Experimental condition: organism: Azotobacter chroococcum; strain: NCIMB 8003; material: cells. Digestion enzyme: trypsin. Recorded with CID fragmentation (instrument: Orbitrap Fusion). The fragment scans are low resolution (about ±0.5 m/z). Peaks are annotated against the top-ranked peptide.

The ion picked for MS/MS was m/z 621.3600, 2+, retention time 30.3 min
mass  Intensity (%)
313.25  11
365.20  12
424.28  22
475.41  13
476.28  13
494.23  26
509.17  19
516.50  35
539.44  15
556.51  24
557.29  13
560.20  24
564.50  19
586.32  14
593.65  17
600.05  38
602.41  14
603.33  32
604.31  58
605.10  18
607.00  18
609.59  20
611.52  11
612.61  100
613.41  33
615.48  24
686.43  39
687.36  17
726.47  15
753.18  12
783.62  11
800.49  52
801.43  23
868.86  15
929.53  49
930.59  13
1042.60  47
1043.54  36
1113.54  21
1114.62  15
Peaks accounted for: 516.50 (y4), 615.48 (y5 +V), 686.43 (y6 +A), 800.49 (y7 +N), 929.53 (y8 +E), 1042.60 (y9 +I), 1113.54 (y10 +A), 313.25 (b3 +KAI), 556.51 (b5 +EN), 726.47 (b7 +AV), 424.28 (b4-H2O), 612.61 (parent-H2O(2+)), 687.36 (y6 M+1), 801.43 (y7 M+1), 930.59 (y8 M+1), 1043.54 (y9 M+1), 1114.62 (y10 M+1)
Peptide: KAIENAVNNLR
Confidence: low
Other candidates: KALENAVNNLR, low
These differ only by I and L, which have the same mass.